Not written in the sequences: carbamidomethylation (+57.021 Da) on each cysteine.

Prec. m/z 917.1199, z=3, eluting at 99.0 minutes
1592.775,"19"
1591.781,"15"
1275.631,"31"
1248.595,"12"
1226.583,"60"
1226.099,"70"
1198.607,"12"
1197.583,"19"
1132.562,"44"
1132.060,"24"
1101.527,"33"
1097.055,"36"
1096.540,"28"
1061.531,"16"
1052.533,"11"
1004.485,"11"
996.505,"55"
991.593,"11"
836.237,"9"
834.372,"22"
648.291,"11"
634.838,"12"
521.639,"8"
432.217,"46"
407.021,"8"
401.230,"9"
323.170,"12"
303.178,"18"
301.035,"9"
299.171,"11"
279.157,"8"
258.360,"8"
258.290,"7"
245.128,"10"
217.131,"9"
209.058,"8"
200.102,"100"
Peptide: AQVGMAAEPFRPFVFPAVWTDEGAR (0.99)
Elemental formula: C127H185N33O34S
Explained intensity: 72%
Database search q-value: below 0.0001
Protein match: Solute-binding protein family 3/N-terminal domain-containing protein (NITMOv2_3202, A0A0K2GF71)
Protein positions: 73-97
Taxon: Nitrospira moscoviensis
Measured neutral mass: 2748.338 Da
Ion assignments: b2 at 200.102; internal-PF-CO at 217.131; internal-PF at 245.128; b3 at 299.171; y3 at 303.178; internal-PFR at 401.230; y4 at 432.217; y6 at 648.291; y7 at 834.372; y17++ at 996.505; y9 at 1004.485; y19++ at 1096.540; y10 at 1101.527; y20++ at 1132.060; y20++ M+1 at 1132.562; y21++ at 1197.583; y22++ at 1226.099; y11 at 1248.595; y23++ at 1275.631; y14 at 1591.781; y14 M+1 at 1592.775

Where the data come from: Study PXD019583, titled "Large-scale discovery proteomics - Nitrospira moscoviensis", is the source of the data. The sample comes from Nitrospira moscoviensis. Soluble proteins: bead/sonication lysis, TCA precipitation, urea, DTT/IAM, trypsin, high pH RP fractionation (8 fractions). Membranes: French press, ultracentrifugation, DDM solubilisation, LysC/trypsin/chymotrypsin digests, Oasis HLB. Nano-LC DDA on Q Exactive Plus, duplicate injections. Sample details: run type: fraction series; strain: M-1; genome: NZ_CP011801.1; material: cells; medium: NOB mineral salts medium with nitrite; setting: membrane bioreactor, steady state; extract: soluble protein fraction, high pH reversed-phase fractionated; fraction: high pH fraction 8. The peptides result from digestion with trypsin.